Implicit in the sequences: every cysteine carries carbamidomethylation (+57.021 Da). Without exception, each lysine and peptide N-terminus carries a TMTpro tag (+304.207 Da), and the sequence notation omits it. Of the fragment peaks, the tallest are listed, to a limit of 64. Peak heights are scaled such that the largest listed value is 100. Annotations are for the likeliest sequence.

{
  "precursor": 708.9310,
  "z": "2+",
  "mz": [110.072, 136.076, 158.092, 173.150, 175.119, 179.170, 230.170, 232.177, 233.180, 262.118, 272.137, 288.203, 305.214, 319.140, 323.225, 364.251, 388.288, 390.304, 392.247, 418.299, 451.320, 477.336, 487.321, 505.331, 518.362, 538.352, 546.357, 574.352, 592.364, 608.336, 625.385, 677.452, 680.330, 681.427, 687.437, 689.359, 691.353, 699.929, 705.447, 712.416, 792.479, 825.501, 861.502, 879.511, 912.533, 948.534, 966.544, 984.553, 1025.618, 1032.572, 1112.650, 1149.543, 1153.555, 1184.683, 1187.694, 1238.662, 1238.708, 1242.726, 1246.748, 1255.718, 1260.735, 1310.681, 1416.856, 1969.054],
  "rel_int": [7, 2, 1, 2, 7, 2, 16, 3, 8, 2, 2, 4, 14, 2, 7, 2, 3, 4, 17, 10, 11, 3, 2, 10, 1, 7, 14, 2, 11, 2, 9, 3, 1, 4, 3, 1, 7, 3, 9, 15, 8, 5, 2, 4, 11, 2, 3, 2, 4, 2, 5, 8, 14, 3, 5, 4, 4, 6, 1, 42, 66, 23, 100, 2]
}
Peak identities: [(451.320, "y1"), (538.352, "y2"), (625.385, "y3"), (712.416, "y4"), (825.501, "y5"), (912.533, "y6"), (1025.618, "y7"), (392.247, "b1"), (505.331, "b2"), (592.364, "b3"), (705.447, "b4"), (792.479, "b5"), (879.511, "b6"), (966.544, "b7"), (487.321, "b2-H2O"), (574.352, "b3-H2O"), (687.437, "b4-H2O"), (861.502, "b6-H2O"), (948.534, "b7-H2O"), (364.251, "a1"), (477.336, "a2"), (677.452, "a4"), (699.929, "p-H2O 2+"), (1416.856, "p"), (305.214, "intact tag")]
Possible sequences:
* SISLSSSK	confident, 99%
Elemental formula: C49[13C]14H111N11[15N]4O20; Calculated mass: 1415.8481 Da; Matched intensity: 46%; Cleavages seen: 7 of 7; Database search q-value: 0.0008; Source protein: Talin-1 isoform X1 (TLN1, A0A9F2WIY9); Organism: Python bivittatus; Precursor neutral mass: 1415.847 Da; Stretches of unproven order: none

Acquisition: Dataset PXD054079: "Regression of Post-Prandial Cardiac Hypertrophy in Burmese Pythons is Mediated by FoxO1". The sample analysed here came from Python bivittatus. Recorded for this sample: material: heart ventricle tissue; mixed: pooled feeding timepoints (TMT multiplex). Proteolytic enzyme: trypsin. Run on Q Exactive HF-X. The peak lists were processed by MaxQuant, which moves fragments of known charge to their 1+ m/z.